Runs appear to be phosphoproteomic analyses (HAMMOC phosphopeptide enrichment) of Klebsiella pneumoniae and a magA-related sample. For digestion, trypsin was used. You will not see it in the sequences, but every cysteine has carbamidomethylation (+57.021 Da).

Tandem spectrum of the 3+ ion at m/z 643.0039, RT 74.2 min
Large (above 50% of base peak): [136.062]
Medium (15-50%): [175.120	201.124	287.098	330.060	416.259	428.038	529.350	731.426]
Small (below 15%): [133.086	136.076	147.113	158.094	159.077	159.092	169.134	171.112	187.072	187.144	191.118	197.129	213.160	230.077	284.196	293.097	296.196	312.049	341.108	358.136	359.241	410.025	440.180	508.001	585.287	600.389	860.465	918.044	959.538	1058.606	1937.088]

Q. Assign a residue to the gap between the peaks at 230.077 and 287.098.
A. The peaks are 57.021 apart, matching glycine (G) with residue mass 57.021.

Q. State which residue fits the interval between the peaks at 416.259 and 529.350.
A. The residue mass of leucine or isoleucine (L/I) is 113.084, which matches the gap of 113.091.

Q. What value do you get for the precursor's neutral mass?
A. Taking the proton mass 1.00728 off the m/z and then multiplying by 3 gives 1925.990 Da.

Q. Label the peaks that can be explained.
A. 175.12 [y1], 359.24 [y3], 416.26 [y4], 529.35 [y5], 600.39 [y6], 731.43 [y7], 860.47 [y8], 959.54 [y9], 1058.61 [y10], 230.08 [b2], 287.10 [b3], 358.14 [b4], 158.09 [y1-NH3], 341.11 [b4-NH3], 440.18 [b5-NH3], 296.20 [PVV internal]

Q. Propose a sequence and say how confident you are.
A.
1) DNGAVSEPVVVEMAIGALR: almost certain

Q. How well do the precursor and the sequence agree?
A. Since the calculated m/z is 643.0033, the error works out to +0.9 ppm.